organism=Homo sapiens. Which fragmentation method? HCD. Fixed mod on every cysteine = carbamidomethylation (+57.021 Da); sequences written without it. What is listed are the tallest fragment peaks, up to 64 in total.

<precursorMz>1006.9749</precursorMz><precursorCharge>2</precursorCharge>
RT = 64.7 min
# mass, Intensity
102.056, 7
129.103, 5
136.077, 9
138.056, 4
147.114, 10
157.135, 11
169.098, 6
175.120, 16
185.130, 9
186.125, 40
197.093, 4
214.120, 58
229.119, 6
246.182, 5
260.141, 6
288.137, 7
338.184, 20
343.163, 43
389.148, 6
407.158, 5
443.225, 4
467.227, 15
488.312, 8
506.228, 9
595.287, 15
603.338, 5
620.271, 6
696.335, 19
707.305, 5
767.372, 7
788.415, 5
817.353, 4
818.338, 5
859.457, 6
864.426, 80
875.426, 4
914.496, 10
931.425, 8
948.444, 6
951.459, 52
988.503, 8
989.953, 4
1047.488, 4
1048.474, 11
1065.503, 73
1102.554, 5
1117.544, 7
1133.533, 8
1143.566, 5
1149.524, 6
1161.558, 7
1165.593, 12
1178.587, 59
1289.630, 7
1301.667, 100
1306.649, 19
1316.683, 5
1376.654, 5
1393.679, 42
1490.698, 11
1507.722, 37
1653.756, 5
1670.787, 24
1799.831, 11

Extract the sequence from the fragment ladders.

Charge 2+ and m/z 1006.9749 put the neutral mass of the precursor at 2011.935 Da.

y series from the C-terminal end, starting value H2O + H+ (19.018):
y1 175.120: +156.102 = R
y2 338.184: +163.064 = Y
y3 467.227: +129.043 = E
y4 595.287: +128.060 = Q
y5 696.335: +101.048 = T
y6 767.372: +71.037 = A
y7 864.426: +97.054 = P
y8 951.459: +87.033 = S
y9 1065.503: +114.044 = N
y10 1178.587: +113.084 = L/I
y11 1306.649: +128.062 = Q
y12 1393.679: +87.030 = S
y13 1507.722: +114.043 = N
y14 1670.787: +163.065 = Y
y15 1799.831: +129.044 = E
Going from the last y ion to the whole peptide (MH+): 213.11 = a gap that may be G + R, or N + V (this step gives no order)

Stepping through the b ions from the N-terminus, beginning from a proton (1.007):
b2 214.120: +213.113 = a gap that may be G + R, or N + V (this step gives no order)
b3 343.163: +129.043 = E
b4 506.228: +163.065 = Y
b5 620.271: +114.043 = N
b6 707.305: +87.034 = S
b8 948.444: +241.139 = a gap that may be L/I + Q (this step gives no order)
b10 1149.524: +201.080 = a gap that may be N + S (this step gives no order)

Together the steps give [213.113]EYNSQLNSPATQEYR, with each open stretch written as its mass. I and L are not distinguished.

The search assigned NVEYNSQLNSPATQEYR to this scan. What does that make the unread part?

NV accounts for the 213.113 gap (calc. 213.111).
The whole peptide comes to 2011.924 Da, against 2011.935 measured.

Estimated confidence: 99%
Fragment annotation:
175.120 y1 +R
338.184 y2 +Y
467.227 y3 +E
595.287 y4 +Q
696.335 y5 +T
767.372 y6 +A
864.426 y7 +P
951.459 y8 +S
1065.503 y9 +N
1178.587 y10 +L
1306.649 y11 +Q
1393.679 y12 +S
1507.722 y13 +N
1670.787 y14 +Y
1799.831 y15 +E
214.120 b2 +NV
343.163 b3 +E
506.228 b4 +Y
620.271 b5 +N
707.305 b6 +S
948.444 b8 +QL
1149.524 b10 +NS
1047.488 y9-H2O
1048.474 y9-NH3
1161.558 y10-NH3
1289.630 y11-NH3
1376.654 y12-NH3
1490.698 y13-NH3
1653.756 y14-NH3
197.093 b2-NH3
817.353 b7-H2O
818.338 b7-NH3
931.425 b8-NH3
186.125 a2
169.098 int(PA)
229.119 int(VE)
389.148 int(EYN-H2O)
407.158 int(EYN)
443.225 int(NSQL)
102.056 immonium E
136.077 immonium Y